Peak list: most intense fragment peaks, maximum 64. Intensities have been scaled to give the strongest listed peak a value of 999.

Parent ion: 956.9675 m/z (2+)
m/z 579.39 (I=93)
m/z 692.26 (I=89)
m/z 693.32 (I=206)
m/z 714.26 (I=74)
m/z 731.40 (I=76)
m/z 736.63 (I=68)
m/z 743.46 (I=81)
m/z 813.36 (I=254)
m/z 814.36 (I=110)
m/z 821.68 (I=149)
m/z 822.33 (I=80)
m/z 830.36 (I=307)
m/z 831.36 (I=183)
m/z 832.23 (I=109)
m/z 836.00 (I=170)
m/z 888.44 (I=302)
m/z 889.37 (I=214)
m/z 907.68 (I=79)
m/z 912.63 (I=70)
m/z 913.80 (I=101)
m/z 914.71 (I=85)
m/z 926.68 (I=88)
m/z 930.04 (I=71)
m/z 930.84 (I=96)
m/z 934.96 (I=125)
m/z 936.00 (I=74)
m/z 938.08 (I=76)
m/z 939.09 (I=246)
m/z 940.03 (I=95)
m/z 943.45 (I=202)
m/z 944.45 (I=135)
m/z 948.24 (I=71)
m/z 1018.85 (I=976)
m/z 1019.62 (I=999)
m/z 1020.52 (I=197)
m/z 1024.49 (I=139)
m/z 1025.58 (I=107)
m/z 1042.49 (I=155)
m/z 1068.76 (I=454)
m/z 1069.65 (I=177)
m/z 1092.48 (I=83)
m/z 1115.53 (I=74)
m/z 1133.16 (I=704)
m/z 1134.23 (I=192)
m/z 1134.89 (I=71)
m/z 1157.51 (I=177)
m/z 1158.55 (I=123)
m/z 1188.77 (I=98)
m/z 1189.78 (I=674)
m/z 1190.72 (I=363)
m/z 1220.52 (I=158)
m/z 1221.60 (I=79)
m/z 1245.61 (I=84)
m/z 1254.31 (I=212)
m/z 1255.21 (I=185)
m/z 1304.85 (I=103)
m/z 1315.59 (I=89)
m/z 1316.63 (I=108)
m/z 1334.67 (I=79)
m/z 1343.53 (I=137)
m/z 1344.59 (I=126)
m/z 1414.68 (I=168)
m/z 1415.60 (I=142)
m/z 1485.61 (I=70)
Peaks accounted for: {"693.32": "y5", "830.36": "y6", "943.45": "y7", "1042.49": "y8", "1157.51": "y9", "1343.53": "y10", "1414.68": "y11", "1485.61": "y12", "743.46": "y12(2+)", "836.00": "y14(2+)", "1220.52": "b11", "1334.67": "b12", "813.36": "y6-NH3", "1024.49": "y8-H2O", "1316.63": "b12-H2O", "579.39": "y4 or y9(2+)", "814.36": "y6-NH3 iso1", "831.36": "y6 iso1", "944.45": "y7 iso1", "1025.58": "y8-H2O iso1", "1158.55": "y9 iso1", "1221.60": "b11 iso1", "1344.59": "y10 iso1", "1415.60": "y11 iso1"}
Proposed sequence: LEGQAAWDVLHNFEQR 0.99
Mods: none
Formula: C85H125N25O26
Theoretical neutral mass: 1911.9228 Da
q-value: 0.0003
Neutral mass: 1911.920 Da

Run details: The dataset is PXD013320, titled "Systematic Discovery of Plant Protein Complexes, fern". Sample species: Ceratopteris richardii. The protease here was trypsin. The instrument was Orbitrap Fusion. Fragment tolerance: 0.5 m/z.